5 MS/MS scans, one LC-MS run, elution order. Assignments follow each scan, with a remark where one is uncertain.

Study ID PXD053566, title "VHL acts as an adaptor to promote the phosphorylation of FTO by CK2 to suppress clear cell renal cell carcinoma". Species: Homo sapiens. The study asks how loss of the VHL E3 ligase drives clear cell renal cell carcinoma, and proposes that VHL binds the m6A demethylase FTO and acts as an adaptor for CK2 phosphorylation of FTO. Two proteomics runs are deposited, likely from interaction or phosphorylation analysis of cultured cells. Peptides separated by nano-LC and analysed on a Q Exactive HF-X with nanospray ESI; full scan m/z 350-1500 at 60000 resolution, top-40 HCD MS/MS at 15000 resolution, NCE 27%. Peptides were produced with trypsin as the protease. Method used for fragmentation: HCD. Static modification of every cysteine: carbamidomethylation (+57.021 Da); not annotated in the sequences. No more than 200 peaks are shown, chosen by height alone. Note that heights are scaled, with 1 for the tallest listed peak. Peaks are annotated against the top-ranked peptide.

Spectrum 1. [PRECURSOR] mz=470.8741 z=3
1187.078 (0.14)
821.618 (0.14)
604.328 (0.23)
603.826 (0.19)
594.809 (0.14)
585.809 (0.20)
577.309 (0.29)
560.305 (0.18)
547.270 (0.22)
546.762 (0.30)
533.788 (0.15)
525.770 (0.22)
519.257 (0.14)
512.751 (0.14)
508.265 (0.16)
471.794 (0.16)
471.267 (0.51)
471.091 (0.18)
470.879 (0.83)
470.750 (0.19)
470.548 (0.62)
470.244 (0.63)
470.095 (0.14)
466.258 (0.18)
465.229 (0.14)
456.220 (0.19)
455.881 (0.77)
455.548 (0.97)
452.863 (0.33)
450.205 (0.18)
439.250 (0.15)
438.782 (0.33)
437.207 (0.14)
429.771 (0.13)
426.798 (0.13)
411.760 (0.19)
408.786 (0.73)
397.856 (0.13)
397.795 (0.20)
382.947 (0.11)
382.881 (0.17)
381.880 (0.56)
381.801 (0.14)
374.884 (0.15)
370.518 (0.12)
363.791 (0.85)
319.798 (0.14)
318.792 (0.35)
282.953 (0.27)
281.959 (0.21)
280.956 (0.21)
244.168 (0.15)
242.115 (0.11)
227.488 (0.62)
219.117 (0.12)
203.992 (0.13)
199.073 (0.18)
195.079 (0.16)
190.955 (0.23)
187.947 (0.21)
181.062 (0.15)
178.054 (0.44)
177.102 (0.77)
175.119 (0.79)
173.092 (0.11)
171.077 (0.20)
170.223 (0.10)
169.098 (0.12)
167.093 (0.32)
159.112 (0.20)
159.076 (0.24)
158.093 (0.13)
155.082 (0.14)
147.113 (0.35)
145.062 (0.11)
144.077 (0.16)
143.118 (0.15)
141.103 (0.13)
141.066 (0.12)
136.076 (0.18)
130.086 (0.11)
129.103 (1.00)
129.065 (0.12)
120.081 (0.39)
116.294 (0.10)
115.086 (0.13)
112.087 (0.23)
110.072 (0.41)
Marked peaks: none
Suggested sequence: no peptide assigned

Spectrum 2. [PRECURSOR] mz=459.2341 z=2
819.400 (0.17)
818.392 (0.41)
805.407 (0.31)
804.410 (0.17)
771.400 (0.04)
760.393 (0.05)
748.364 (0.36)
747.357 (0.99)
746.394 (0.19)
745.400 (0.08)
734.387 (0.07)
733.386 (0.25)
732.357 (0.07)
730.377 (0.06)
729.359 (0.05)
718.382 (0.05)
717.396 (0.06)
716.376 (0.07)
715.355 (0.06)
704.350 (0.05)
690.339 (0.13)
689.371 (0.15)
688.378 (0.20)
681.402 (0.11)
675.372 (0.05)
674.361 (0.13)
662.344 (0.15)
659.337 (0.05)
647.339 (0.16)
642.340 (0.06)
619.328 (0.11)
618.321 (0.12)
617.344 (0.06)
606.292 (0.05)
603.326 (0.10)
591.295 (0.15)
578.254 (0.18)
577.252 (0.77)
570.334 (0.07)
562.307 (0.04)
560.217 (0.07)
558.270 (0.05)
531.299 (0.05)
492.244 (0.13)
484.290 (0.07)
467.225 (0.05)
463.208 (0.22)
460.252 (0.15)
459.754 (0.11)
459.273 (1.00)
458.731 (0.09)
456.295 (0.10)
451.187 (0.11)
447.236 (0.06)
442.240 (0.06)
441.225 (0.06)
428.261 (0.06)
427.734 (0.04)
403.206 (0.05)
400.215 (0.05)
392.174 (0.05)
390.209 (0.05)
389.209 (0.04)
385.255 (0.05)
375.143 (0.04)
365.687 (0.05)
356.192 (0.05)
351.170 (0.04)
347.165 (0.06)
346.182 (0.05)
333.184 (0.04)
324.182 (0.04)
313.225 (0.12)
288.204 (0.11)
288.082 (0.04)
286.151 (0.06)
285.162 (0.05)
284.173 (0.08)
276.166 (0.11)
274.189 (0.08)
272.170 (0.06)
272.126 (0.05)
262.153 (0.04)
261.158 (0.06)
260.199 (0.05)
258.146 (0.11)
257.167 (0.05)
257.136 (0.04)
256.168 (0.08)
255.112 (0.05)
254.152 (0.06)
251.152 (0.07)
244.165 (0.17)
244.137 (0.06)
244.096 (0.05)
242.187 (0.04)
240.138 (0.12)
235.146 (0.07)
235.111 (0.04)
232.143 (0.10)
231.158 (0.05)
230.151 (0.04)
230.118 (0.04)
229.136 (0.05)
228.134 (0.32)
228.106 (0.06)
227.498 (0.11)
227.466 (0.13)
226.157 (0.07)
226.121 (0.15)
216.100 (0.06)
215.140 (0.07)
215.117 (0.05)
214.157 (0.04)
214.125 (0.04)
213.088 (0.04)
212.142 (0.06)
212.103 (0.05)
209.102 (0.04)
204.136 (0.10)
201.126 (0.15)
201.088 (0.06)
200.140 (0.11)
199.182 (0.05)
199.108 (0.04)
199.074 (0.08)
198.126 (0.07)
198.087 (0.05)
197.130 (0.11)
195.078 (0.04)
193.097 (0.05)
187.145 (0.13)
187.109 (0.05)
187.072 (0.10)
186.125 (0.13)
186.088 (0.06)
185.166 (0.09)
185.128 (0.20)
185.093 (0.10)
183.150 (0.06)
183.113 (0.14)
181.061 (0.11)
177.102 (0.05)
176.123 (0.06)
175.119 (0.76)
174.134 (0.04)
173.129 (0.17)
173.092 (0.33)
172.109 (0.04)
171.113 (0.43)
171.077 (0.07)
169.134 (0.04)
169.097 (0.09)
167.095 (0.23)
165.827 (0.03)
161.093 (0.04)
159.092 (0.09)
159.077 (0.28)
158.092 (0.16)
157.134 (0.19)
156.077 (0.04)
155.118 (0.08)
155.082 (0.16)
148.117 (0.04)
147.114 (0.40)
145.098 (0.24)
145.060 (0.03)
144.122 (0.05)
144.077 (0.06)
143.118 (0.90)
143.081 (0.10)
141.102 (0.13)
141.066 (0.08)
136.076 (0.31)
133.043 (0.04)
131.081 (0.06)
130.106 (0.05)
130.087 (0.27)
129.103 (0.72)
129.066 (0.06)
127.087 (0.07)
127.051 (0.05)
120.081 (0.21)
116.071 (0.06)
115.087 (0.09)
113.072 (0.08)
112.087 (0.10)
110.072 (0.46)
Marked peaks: 175.119 -> y1 +R, 232.143 -> y2 +G, 392.174 -> y3 +C, 463.208 -> y4 +A, 577.252 -> y5 +N, 690.339 -> y6 +I, 747.357 -> y7 +G, 818.392 -> y8 +A, 171.113 -> b2 +VA, 228.134 -> b3 +G, 158.092 -> y1-17, 215.117 -> y2-17, 375.143 -> y3-17, 143.118 -> a2, 200.140 -> a3, 356.192 -> internal AGIN, 112.087 -> Imm-R-17, 133.043 -> Imm-C(cam), 144.122 -> a2 iso1, 176.123 -> y1 iso1, 229.136 -> b3 iso1, 578.254 -> y5 iso1, 748.364 -> y7 iso1, 819.400 -> y8 iso1
Suggested sequence: VAGINACGR - 0.99
Matched intensity: 28%
Source protein: Host cell factor 1 (HCFC1, P51610)

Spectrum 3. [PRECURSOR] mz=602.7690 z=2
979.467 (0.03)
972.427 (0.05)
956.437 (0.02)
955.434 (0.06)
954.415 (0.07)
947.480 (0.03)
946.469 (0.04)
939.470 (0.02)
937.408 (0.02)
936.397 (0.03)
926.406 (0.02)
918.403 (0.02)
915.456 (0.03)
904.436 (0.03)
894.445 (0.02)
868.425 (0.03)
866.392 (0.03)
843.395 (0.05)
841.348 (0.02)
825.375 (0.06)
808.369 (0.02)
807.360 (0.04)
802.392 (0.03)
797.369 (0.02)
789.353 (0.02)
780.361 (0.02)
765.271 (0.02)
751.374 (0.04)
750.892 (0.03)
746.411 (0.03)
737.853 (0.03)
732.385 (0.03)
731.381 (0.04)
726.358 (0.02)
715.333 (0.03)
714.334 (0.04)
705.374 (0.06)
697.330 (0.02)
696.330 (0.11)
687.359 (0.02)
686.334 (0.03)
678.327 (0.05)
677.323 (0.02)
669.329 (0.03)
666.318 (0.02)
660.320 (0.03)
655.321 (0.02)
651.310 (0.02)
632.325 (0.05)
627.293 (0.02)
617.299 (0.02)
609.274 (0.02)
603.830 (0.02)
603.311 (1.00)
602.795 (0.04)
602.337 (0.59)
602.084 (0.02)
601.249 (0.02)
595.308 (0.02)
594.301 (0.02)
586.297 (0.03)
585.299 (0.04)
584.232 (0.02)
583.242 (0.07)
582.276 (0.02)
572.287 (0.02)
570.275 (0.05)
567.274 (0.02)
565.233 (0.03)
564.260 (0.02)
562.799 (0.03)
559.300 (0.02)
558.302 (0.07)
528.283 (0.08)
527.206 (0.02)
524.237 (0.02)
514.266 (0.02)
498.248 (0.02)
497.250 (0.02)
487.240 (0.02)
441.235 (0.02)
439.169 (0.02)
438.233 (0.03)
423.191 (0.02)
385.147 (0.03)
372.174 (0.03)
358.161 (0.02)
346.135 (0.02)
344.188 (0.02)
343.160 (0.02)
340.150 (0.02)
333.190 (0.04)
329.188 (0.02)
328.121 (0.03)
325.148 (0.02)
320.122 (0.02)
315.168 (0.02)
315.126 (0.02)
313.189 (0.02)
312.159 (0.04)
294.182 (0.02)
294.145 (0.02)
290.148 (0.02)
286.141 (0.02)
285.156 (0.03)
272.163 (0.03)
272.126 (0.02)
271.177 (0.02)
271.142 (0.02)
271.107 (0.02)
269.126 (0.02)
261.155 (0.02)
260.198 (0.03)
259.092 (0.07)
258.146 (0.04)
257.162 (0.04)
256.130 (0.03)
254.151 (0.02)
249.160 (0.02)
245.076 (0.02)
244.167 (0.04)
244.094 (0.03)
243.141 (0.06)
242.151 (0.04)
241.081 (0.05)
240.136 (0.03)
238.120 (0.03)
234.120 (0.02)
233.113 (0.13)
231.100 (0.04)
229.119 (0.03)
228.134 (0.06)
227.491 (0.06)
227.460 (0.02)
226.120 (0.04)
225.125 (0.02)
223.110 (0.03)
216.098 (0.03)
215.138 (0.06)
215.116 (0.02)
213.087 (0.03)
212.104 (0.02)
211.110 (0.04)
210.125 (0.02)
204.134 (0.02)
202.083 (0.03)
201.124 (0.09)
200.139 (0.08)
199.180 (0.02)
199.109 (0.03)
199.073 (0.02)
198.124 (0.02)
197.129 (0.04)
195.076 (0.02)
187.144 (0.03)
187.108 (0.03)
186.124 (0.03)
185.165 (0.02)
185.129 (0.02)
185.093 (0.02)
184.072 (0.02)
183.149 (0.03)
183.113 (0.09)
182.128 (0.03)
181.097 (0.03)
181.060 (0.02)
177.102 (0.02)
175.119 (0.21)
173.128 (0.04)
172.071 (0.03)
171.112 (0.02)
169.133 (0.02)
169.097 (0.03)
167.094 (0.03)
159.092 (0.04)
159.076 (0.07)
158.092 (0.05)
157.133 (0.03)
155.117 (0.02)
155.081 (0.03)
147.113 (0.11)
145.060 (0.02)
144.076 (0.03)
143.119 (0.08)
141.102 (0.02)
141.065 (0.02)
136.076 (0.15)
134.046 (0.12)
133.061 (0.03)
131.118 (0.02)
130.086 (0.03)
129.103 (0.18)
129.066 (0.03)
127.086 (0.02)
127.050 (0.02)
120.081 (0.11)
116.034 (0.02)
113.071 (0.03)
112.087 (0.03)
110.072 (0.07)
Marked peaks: 134.046 -> y1 +D, 233.113 -> y2 +V, 802.392 -> y7, 202.083 -> b3 +GGS, 346.135 -> b5 +GS, 714.334 -> b9, 843.395 -> b10 +E, 972.427 -> b11 +E, 116.034 -> y1-18, 184.072 -> b3-18, 328.121 -> b5-18, 385.147 -> b6-18, 583.242 -> b8-18, 696.330 -> b9-18, 825.375 -> b10-18, 954.415 -> b11-18, 234.120 -> y2 iso1, 697.330 -> b9-18 iso1, 715.333 -> b9 iso1
Suggested sequence: GGSGSGPTIEEVD - 0.70; something else - 0.30

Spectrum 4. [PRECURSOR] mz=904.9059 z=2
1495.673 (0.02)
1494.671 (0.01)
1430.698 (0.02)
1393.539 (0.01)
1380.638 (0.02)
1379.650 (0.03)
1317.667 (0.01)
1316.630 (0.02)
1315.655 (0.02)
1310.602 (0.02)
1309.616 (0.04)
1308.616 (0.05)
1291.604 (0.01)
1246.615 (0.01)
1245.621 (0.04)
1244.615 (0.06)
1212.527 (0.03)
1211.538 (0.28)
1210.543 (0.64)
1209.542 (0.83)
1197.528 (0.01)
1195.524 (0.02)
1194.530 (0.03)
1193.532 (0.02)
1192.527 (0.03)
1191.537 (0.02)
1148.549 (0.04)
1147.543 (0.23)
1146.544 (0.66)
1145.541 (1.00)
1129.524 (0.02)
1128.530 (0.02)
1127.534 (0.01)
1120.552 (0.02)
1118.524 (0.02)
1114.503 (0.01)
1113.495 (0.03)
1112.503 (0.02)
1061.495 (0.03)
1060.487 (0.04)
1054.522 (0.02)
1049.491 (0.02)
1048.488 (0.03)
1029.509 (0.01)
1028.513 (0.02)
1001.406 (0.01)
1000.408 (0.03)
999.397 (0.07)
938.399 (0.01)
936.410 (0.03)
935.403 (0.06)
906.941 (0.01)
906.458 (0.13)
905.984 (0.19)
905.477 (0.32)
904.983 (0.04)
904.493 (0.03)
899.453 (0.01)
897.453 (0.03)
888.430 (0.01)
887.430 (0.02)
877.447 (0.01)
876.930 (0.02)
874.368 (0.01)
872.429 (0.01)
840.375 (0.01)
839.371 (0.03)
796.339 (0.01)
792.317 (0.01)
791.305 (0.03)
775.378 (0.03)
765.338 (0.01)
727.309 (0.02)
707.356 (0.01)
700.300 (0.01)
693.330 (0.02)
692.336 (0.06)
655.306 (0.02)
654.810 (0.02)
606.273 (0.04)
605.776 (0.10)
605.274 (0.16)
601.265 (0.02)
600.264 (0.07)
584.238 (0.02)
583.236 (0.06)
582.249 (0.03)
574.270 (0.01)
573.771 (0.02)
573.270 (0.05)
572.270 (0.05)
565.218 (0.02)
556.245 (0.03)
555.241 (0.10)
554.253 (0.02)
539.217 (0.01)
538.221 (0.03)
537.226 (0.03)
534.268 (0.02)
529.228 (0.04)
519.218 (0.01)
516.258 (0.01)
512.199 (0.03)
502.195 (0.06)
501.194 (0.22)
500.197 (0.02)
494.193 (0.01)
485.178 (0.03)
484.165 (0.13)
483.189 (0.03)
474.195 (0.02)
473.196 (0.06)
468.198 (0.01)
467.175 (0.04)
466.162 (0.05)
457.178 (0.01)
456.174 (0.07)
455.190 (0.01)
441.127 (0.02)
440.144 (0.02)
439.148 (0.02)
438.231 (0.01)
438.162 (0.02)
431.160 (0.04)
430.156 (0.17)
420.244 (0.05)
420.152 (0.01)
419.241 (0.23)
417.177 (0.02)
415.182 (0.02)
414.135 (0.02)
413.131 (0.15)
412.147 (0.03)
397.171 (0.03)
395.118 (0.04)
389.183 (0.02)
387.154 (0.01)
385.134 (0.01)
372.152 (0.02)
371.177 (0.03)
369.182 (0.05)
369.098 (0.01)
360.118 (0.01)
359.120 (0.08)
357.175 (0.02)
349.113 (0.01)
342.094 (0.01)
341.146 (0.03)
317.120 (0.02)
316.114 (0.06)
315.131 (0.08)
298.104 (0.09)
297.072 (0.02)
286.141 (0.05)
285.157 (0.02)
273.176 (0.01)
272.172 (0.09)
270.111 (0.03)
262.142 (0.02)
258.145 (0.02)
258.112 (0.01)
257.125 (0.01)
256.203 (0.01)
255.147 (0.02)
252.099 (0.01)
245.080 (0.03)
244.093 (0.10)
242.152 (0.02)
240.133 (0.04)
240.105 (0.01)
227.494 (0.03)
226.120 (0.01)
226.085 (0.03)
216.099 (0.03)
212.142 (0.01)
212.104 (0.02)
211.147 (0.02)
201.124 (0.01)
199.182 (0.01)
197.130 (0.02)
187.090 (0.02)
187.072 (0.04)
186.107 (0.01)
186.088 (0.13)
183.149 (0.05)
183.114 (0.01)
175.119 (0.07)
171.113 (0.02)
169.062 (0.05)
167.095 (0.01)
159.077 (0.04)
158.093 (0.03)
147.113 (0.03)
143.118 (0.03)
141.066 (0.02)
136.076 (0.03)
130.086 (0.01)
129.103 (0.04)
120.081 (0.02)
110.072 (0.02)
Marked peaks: 175.119 -> y1 +R, 272.172 -> y2 +P, 419.241 -> y3 +F, 534.268 -> y4 +D, 692.336 -> y6 +SA, 839.371 -> y7 +M(+15.99), 999.397 -> y8 +C, 1209.542 -> y10 +PL, 605.274 -> y10^2+, 1308.616 -> y11 +V, 654.810 -> y11^2+, 1379.650 -> y12 +A, 1494.671 -> y13 +D, 186.088 -> b2 +AN, 315.131 -> b3 +E, 430.156 -> b4 +D, 501.194 -> b5 +A, 600.264 -> b6 +V, 255.147 -> y2-17, 516.258 -> y4-18, 775.378 -> y7-64, 935.403 -> y8-64, 1048.488 -> y9-64, 1145.541 -> y10-64, 1191.537 -> y10-18, 1244.615 -> y11-64, 1315.655 -> y12-64, 169.062 -> b2-17, 298.104 -> b3-17, 412.147 -> b4-18, 413.131 -> b4-17, 483.189 -> b5-18, 484.165 -> b5-17, 582.249 -> b6-18, 583.236 -> b6-17, 1211.538 -> b12-64, 158.093 -> a2, 572.270 -> a6, 141.066 -> internal SA-18, 143.118 -> internal AV-28, 159.077 -> internal SA, 171.113 -> internal AV, 187.072 -> internal DA, 197.130 -> internal VP, 216.099 -> internal NE-28, 244.093 -> internal NE, 245.080 -> internal ED, 286.141 -> internal DAV, 316.114 -> internal EDA, 359.120 -> internal NED, 371.177 -> internal PLC, 415.182 -> internal EDAV, 120.081 -> Imm-F, 187.090 -> b2 iso1, 273.176 -> y2 iso1, 317.120 -> internal EDA iso1, 414.135 -> b4-17 iso1, 420.244 -> y3 iso1, 431.160 -> b4 iso1, 502.195 -> b5 iso1, 584.238 -> b6-17 iso1, 601.265 -> b6 iso1, 605.776 -> y10^2+ iso1, 606.273 -> y10^2+ iso2, 655.306 -> y11^2+ iso1, 840.375 -> y7 iso1, 936.410 -> y8-64 iso1, 1000.408 -> y8 iso1, 1001.406 -> y8 iso2, 1049.491 -> y9-64 iso1, 1146.544 -> y10-64 iso1, 1147.543 -> y10-64 iso2, 1148.549 -> y10-64 iso3, 1210.543 -> y10 iso1, 1245.621 -> y11-64 iso1, 1246.615 -> y11-64 iso2, 1309.616 -> y11 iso1, 1495.673 -> y13 iso1
Suggested sequence: ANEDAVPLCM(+15.99)SADFPR - 0.99
Matched intensity: 69%
Source protein: Alpha-ketoglutarate-dependent dioxygenase FTO (FTO, Q9C0B1)

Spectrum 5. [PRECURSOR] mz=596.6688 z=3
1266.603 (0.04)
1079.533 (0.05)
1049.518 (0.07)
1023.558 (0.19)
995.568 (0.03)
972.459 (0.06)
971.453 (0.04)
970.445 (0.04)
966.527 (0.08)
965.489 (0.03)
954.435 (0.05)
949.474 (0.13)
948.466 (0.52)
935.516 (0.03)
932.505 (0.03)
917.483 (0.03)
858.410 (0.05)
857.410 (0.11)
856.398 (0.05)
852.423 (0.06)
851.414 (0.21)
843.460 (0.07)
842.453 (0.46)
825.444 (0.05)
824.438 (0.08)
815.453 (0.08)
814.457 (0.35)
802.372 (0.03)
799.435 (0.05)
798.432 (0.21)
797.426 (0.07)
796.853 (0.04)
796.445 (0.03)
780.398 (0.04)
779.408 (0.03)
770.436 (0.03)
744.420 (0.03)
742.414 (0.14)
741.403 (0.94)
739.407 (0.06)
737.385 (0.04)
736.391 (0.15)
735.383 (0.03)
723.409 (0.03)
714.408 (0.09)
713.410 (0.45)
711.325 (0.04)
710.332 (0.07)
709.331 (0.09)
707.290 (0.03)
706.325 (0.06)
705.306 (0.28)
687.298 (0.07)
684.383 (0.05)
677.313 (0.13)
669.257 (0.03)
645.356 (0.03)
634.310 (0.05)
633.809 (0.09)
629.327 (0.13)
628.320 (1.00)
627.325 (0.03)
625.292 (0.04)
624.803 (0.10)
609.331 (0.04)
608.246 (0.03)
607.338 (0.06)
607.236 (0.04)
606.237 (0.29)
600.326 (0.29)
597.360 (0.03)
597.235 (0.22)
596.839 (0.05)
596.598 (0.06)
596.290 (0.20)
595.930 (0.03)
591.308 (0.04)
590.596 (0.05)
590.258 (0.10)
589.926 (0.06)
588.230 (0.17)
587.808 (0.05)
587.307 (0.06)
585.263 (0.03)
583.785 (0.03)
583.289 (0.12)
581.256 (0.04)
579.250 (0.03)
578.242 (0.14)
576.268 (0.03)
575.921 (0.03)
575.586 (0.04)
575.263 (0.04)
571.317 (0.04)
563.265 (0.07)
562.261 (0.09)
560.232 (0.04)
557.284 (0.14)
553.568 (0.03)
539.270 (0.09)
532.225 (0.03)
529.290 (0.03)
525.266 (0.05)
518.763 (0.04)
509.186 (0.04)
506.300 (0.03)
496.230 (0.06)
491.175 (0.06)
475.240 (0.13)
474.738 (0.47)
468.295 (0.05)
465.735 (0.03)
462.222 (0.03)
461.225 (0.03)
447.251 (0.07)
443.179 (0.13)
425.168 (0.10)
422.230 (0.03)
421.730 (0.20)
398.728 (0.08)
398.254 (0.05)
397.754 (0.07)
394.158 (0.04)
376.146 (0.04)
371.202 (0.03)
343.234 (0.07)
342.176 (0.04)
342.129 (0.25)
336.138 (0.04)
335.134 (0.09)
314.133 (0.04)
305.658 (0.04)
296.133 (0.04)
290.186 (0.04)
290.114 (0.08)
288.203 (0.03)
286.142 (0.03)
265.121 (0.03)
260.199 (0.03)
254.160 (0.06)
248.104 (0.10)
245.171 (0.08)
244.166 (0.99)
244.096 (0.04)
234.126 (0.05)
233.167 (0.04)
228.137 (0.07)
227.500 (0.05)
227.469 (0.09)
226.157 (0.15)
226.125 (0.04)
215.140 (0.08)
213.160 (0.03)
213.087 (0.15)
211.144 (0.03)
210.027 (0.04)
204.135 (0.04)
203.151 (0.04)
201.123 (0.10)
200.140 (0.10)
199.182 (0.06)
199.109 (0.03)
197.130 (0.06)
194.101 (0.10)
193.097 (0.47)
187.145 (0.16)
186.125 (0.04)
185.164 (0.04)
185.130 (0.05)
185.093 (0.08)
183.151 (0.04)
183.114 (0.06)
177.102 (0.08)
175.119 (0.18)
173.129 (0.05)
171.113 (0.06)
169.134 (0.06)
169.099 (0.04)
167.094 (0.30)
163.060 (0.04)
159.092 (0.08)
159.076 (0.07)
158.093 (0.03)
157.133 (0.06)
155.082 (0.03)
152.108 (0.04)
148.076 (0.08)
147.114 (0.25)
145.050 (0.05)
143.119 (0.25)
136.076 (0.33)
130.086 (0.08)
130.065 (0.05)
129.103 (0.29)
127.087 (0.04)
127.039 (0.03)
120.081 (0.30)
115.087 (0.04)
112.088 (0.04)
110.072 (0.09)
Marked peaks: none
Suggested sequence: unidentified